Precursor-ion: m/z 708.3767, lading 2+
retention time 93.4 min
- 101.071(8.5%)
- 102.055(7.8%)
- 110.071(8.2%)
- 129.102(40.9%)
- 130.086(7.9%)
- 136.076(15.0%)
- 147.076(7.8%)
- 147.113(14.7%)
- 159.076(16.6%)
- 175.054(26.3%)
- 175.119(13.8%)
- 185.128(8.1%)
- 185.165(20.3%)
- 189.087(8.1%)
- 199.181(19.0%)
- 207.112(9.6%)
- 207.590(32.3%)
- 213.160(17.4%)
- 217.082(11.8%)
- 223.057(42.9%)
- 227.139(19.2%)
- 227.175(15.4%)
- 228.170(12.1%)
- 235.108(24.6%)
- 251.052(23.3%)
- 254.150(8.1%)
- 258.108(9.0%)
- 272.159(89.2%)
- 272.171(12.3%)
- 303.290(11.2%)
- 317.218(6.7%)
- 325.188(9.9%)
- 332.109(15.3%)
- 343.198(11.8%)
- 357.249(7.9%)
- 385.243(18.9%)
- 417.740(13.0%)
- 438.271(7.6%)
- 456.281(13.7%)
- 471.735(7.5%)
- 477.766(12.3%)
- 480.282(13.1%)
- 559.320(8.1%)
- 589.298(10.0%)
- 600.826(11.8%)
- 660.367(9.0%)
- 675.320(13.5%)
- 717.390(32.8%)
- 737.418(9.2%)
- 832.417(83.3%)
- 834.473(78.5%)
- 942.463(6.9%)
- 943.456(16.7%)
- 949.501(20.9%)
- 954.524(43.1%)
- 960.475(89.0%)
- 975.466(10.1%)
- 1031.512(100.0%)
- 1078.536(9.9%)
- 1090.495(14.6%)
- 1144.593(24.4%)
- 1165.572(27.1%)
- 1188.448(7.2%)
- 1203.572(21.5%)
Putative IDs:
1) SALLAQN[Deamidated]GTSSLPR (confident)
Monoisotopic mass: 1414.7416 Da; Matched intensity: 39%; Cleavages seen: 10 of 13; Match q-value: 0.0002; Species: Mus musculus; Measured neutral mass: 1414.739 Da; Order not shown by the fragments: S1-A2, S10-L12
Ion assignments: 272.159 [b3] | 960.475 [y9] | 832.417 [y8] | 717.390 [y7] | 1144.593 [b12] | 199.181 [int. LL-CO] | 385.243 [b4] | 943.456 [y9-NH3] | 159.076 [b2] | 227.175 [int. LL] | 175.119 [y1] | 456.281 [b5] | 272.171 [y2] | 660.367 [y6] | 101.071 [Imm-Q] | 185.128 [int. AL] | 254.150 [b3-H2O] | 559.320 [y5] | 189.087 [int. TS] | 357.249 [a4] | 438.271 [b5-H2O] | 471.735 [y9-H2O²⁺] | 942.463 [y9-H2O]

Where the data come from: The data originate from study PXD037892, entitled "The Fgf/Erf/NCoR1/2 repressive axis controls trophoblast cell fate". The analysed material came from Mus musculus. Sample details: strain: TSGFP trophoblast stem cell line; material: trophoblast stem cells; genotype: Tbl1x-3xFlag overexpression; treatment: PD0325901; dose: 3 µM; extract: anti-FLAG co-immunoprecipitation of nuclear extract, on-bead digest; method: Q Exactive HF. Digestion was done with trypsin. Fragmentation | HCD.